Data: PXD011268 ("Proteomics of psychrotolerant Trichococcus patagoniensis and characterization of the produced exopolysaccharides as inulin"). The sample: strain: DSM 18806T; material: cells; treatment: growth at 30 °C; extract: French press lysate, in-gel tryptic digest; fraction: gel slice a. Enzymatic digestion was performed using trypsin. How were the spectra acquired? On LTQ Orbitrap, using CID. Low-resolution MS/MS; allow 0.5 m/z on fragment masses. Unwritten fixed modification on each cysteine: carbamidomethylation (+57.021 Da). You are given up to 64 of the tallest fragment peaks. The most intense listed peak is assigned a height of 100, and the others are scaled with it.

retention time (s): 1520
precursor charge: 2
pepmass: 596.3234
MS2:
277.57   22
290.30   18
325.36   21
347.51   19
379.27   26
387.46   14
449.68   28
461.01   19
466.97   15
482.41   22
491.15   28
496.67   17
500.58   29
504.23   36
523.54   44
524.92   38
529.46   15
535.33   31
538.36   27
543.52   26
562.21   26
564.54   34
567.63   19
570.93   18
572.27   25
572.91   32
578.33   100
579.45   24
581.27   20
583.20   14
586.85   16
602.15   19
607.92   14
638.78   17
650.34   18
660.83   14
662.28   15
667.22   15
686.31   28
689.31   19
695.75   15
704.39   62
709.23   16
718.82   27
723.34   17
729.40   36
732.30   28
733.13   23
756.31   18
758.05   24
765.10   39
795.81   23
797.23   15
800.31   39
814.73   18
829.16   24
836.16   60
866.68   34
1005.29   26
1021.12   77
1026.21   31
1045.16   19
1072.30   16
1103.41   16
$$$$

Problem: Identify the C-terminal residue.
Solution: Residue: lysine (K).

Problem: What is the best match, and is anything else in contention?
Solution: VAGQSFAALEAK (confidence 98%)

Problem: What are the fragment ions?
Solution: 602.15 y6; 836.16 y8; 1021.12 y10; 1045.16 b11; 732.30 b8 or y7-17

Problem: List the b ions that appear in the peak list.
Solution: b11.

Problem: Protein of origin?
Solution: Maltose phosphorylase (C8U37_10483, A0A2T5INN0), residues 280 to 291.